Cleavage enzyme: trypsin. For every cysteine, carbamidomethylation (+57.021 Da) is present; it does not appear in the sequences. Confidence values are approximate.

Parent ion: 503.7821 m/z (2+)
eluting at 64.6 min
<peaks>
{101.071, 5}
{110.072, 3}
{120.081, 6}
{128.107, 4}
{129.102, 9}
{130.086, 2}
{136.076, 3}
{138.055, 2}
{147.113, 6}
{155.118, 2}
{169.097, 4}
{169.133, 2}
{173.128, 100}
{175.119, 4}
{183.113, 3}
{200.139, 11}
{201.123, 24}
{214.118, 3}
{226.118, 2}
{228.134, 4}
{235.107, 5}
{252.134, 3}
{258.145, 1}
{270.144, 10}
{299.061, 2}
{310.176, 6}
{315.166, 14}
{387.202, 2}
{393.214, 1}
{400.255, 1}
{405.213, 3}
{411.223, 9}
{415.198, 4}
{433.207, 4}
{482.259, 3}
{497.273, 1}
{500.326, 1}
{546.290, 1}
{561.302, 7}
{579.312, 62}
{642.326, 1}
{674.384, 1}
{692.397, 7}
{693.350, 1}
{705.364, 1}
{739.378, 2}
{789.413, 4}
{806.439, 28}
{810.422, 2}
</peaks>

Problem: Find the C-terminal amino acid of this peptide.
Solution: K = lysine.

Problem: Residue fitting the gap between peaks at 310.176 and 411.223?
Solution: The difference is 101.047, which corresponds to threonine (T), residue mass 101.048.

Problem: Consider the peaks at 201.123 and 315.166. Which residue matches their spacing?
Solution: The step is 114.043; asparagine (N) has residue mass 114.043 and matches it.

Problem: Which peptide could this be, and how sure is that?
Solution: TVNIPATYK - 99%

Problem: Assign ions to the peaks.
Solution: 173.128 = a2, 579.312 = y5, 806.439 = y7, 201.123 = b2, 315.166 = b3, 200.139 = int(NI-CO), 270.144 = int(PAT), 129.102 = y1-H2O, 411.223 = y3, 692.397 = y6, 561.302 = y5-H2O, 310.176 = y2, 147.113 = y1, 789.413 = y7-NH3, 228.134 = int(NI), 169.097 = int(PA), 433.207 = int(PATY), 252.134 = int(PAT-H2O), 136.076 = Imm-Y, 214.118 = int(VN), 482.259 = y4, 183.113 = b2-H2O, 130.086 = y1-NH3, 674.384 = y6-H2O, 393.214 = y3-H2O